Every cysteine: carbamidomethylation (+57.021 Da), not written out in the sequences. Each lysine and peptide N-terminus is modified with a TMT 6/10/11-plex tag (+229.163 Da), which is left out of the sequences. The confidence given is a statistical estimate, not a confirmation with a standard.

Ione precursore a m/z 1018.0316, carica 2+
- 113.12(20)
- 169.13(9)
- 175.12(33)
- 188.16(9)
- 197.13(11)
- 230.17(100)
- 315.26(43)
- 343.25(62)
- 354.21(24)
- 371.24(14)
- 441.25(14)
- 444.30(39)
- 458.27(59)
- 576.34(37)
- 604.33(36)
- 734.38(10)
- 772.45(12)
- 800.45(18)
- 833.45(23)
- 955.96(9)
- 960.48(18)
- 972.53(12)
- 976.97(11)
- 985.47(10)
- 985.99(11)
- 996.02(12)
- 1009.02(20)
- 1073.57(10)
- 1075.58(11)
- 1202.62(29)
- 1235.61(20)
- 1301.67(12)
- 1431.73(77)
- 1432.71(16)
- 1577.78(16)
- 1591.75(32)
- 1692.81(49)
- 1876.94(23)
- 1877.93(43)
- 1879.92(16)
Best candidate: LTCPVCLEVFESPVR
Match confidence: 99%
Monoisotopic mass: 2034.0481 Da; Precursor error: +0.3 ppm; Intensity explained: 81%; Backbone bonds with an ion: 11 of 14
Ion assignments:
- 113.12(20) unassigned
- 169.13(9) internal PV-CO
- 175.12(33) y(1)
- 188.16(9) unassigned
- 197.13(11) internal PV
- 230.17(100) tag ion
- 315.26(43) a(1)
- 343.25(62) b(1)
- 354.21(24) y(3)-NH3
- 371.24(14) y(3)
- 441.25(14) y(4)-NH3
- 444.30(39) b(2)
- 458.27(59) y(4)
- 576.34(37) a(3)
- 604.33(36) b(3)
- 734.38(10) y(6)
- 772.45(12) a(5)
- 800.45(18) b(5)
- 833.45(23) y(7)
- 955.96(9) unassigned
- 960.48(18) b(6)
- 972.53(12) unassigned
- 976.97(11) unassigned
- 985.47(10) unassigned
- 985.99(11) unassigned
- 996.02(12) unassigned
- 1009.02(20) precursor-H2O++
- 1073.57(10) b(7)
- 1075.58(11) y(9)
- 1202.62(29) b(8)
- 1235.61(20) y(10)
- 1301.67(12) b(9)
- 1431.73(77) y(12)
- 1432.71(16) unassigned
- 1577.78(16) b(11)
- 1591.75(32) y(13)
- 1692.81(49) y(14)
- 1876.94(23) unassigned
- 1877.93(43) unassigned
- 1879.92(16) unassigned

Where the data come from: Sample organism: Gallus gallus. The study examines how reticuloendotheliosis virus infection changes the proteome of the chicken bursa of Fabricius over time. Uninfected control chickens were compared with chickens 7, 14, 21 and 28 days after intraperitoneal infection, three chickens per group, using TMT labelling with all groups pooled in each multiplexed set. Recorded for this sample: strain: specific-pathogen-free chicken; material: bursa of Fabricius; fraction: 5. For digestion, trypsin was used. Instrument = Q Exactive Plus; fragmentation = HCD.